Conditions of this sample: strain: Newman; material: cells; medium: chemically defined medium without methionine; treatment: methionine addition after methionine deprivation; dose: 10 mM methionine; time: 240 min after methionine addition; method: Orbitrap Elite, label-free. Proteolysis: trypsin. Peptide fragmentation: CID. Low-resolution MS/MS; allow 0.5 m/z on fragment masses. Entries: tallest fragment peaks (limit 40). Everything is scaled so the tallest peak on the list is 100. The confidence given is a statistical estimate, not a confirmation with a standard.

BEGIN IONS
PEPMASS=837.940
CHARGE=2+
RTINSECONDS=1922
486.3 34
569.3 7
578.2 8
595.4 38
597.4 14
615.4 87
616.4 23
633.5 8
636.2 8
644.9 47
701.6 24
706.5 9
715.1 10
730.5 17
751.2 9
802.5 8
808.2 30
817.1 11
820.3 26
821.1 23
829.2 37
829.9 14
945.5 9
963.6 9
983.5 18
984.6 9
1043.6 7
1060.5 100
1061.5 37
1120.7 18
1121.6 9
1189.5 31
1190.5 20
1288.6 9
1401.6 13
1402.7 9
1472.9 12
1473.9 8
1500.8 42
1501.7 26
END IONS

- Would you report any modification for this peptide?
  No reportable modification.

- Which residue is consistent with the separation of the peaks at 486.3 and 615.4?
  The two peaks differ by 129.1; this matches glutamate (E), residue mass 129.0.

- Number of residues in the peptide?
  The peptide has 13 residues.

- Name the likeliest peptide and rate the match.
  VFYQHNRDEVIVR
Match confidence: firm, 99%

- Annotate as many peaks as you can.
  b8 (1060.5), y5 (615.4), b10++ (644.9), b12 (1500.8), b9++ (595.4), parent-H2O++ (829.2), b8 M+1 (1061.5), y4 (486.3), b9 (1189.5), b12 M+1 (1501.7), y5 M+1 (616.4), b9 M+1 (1190.5), y8-NH3 (983.5), y6 (730.5), y5-H2O (597.4), b11 (1401.6), y11++ (715.1), y8-NH3 M+1 (984.6), b7 (945.5), b10 (1288.6), b11 M+1 (1402.7), y10++ (633.5), y9++ (569.3), b8-NH3 (1043.6)

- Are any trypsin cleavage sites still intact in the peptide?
  1 skipped, after R7.